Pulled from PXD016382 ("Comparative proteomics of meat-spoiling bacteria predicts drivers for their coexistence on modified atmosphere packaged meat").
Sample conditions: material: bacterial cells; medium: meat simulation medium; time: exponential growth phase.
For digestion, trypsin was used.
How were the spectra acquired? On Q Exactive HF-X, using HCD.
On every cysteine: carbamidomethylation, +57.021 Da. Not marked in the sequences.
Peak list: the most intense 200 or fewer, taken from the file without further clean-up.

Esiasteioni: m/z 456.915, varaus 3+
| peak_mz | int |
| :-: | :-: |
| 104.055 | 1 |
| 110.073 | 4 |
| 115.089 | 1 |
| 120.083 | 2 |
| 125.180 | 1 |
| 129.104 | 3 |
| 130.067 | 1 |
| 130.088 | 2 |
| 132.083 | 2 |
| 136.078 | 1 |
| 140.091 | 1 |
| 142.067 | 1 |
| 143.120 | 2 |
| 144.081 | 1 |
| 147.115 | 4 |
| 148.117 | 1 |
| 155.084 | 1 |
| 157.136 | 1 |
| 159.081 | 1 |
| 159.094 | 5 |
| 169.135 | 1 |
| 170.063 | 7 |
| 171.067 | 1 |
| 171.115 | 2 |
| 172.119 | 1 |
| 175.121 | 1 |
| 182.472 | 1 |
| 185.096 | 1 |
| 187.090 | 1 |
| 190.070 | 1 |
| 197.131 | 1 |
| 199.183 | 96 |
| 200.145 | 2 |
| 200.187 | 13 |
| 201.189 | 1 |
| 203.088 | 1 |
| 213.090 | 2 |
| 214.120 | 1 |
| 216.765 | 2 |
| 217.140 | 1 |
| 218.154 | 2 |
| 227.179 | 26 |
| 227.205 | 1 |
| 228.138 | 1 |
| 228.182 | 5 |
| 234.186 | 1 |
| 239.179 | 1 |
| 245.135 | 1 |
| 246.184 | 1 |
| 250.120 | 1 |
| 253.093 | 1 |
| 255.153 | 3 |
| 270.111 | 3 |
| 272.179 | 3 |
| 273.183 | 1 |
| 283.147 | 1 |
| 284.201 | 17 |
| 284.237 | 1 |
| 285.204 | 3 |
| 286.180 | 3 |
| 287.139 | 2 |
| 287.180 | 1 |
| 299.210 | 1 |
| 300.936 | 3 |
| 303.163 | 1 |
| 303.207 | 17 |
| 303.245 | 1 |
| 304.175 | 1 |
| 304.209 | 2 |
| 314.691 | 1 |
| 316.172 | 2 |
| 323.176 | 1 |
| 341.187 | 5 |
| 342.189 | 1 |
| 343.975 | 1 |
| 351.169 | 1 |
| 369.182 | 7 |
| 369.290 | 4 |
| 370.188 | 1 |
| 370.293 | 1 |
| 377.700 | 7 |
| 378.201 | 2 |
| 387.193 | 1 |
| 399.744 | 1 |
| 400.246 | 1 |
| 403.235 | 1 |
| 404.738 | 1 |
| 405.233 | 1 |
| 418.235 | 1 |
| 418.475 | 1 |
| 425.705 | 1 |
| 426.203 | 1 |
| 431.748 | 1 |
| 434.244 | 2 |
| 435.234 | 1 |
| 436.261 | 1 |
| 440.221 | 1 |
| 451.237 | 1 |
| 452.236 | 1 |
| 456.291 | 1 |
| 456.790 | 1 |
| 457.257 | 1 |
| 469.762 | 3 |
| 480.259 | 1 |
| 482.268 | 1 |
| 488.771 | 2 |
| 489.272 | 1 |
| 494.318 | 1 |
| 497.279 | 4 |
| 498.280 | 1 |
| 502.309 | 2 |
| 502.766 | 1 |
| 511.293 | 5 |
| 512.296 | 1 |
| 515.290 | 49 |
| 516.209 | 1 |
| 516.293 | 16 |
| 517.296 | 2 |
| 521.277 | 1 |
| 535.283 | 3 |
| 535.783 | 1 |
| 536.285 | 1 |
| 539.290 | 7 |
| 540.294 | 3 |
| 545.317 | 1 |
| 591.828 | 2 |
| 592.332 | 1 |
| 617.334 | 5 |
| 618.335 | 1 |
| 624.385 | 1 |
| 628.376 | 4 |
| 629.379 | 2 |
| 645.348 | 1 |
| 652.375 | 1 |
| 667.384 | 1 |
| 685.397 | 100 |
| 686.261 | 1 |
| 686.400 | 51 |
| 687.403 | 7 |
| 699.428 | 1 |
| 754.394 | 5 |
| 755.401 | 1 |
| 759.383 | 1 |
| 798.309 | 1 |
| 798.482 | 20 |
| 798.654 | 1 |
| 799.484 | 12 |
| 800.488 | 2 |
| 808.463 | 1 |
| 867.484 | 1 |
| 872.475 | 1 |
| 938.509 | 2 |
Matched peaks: [(175.121, "y1"), (403.235, "y3"), (502.309, "y4"), (617.334, "y5"), (754.394, "y6"), (377.700, "y6(2+)"), (867.484, "y7"), (434.244, "y7(2+)"), (938.509, "y8"), (469.762, "y8(2+)"), (535.283, "y9(2+)"), (591.828, "y10(2+)"), (287.139, "y2-NH3"), (272.179, "a2"), (451.237, "parent-NH3(3+)"), (104.055, "imm(M)"), (110.073, "imm(H)"), (159.094, "imm(W)"), (273.183, "a2 13C"), (378.201, "y6(2+) 13C"), (535.783, "y9(2+) 13C"), (536.285, "y9(2+) 13C2"), (592.332, "y10(2+) 13C"), (618.335, "y5 13C"), (755.401, "y6 13C")]
First choice: WLMAIHDVVER
ID confidence: 90%
PTMs: none
Chemical formula: C62H97N17O16S
Monoisotopic mass: 1367.7020 Da
Explained intensity: 9%
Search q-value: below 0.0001
Protein match: Glutathione biosynthesis bifunctional protein GshAB (gshAB, A0AAW8R9R6)
Location: 80-90
Precursor neutral mass: 1367.723 Da
Order not shown by the fragments: V9-E10
Likely also present: LLGLPDGVK [z=2] - y1 147.115, b2 227.179, y2 246.184, b3 284.201, y3 303.207, y4 418.235, y5 515.290, y6 628.376, y7 685.397, y8 798.482